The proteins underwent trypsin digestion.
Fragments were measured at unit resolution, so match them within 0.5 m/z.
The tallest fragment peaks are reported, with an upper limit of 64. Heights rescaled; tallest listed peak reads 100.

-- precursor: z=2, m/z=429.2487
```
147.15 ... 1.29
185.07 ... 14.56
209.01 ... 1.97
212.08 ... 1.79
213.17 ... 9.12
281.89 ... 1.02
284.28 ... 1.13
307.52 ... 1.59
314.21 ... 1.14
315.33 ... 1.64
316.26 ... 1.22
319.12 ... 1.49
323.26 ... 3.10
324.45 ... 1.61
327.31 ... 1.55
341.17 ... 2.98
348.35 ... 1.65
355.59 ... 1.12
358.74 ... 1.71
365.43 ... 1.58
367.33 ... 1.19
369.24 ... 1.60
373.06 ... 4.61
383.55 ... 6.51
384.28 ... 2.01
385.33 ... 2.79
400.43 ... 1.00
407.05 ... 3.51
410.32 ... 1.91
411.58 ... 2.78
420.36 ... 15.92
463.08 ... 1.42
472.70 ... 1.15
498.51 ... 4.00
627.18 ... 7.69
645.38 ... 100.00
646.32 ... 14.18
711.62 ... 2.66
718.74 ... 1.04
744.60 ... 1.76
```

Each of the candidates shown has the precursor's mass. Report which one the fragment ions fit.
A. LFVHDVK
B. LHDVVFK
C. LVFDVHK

C (LVFDVHK). Matches (b and y ions) = 5 for A, 4 for B and 10 for C.

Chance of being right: 0.99
Labelled peaks: a2 185.07 | b2 213.17 | y5^2 323.26 | y6^2 373.06 | y3 383.55 | parent-H2O^2 420.36 | y4 498.51 | y5 645.38 | y5+i 646.32 | b6 711.62